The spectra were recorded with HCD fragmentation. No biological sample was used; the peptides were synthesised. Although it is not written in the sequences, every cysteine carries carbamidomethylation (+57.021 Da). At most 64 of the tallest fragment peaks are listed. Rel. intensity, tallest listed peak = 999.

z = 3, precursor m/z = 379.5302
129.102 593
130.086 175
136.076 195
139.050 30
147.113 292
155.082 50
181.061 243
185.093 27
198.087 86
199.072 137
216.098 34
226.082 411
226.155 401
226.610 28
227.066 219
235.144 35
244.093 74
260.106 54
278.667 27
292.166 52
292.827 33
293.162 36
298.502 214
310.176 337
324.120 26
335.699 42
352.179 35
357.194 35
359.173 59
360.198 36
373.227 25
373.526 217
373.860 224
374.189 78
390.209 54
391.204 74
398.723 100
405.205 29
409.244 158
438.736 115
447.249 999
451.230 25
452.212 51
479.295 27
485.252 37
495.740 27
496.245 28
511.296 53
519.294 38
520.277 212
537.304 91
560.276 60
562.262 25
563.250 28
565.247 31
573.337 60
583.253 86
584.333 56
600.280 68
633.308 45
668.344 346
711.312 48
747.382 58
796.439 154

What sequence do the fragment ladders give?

The precursor sits at m/z 379.5302 with charge 3+, so the neutral mass is 1135.569 Da.

y ladder, read from the C-terminal end, beginning with water plus a proton (19.018):
y1 147.113: +128.095 = K
y2 310.176: +163.063 = Y
y3 409.244: +99.068 = V
y4 537.304: +128.060 = Q
y5 668.344: +131.040 = M
y6 796.439: +128.095 = K
How far from the last y ion to MH+? 340.14 = an open gap

b-ion ladder, read starting at the N-terminus, from a single proton (1.007):
b2 244.093: +243.086 = possibly D + Q, or E + N, or G + W (order not shown)
b? 600.280: +356.187 = an open gap

Given the precursor mass, the b ion at 244.093 and the y ion at 796.439 break bonds that are 97.05 apart: P

So far the sequence reads {243.086}PKMQVYK, with masses in place of the unread parts.

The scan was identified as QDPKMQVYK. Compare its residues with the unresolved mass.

Gap 243.086 -> QD (243.086)
Peptide mass: 1135.570 Da (calculated).

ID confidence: 0.99
Fragment ions: 147.113 y1 +K; 310.176 y2 +Y; 409.244 y3 +V; 537.304 y4 +Q; 668.344 y5 +M; 796.439 y6 +K; 398.723 y6²⁺; 447.249 y7²⁺ +P; 298.502 y7³⁺; 244.093 b2 +QD; 600.280 b5 +PKM; 495.740 b8²⁺ +QVY; 129.102 y1-H2O; 130.086 y1-NH3; 292.166 y2-H2O; 519.294 y4-H2O; 520.277 y4-NH3; 390.209 y6-NH3²⁺; 438.736 y7-NH3²⁺; 496.245 y8-NH3²⁺; 226.082 b2-H2O; 227.066 b2-NH3; 324.120 b3-NH3; 451.230 b4-H2O; 452.212 b4-NH3; 226.610 b4-NH3²⁺; 583.253 b5-NH3; 711.312 b6-NH3; 405.205 b7-H2O²⁺; 216.098 a2; 373.526 parent-H2O³⁺; 226.155 int(PK); 260.106 int(MQ); 357.194 int(PKM); 359.173 int(MQV); 485.252 int(PKMQ); 747.382 int(PKMQVY); 136.076 imm(Y); 373.860 parent-H2O³⁺ isotope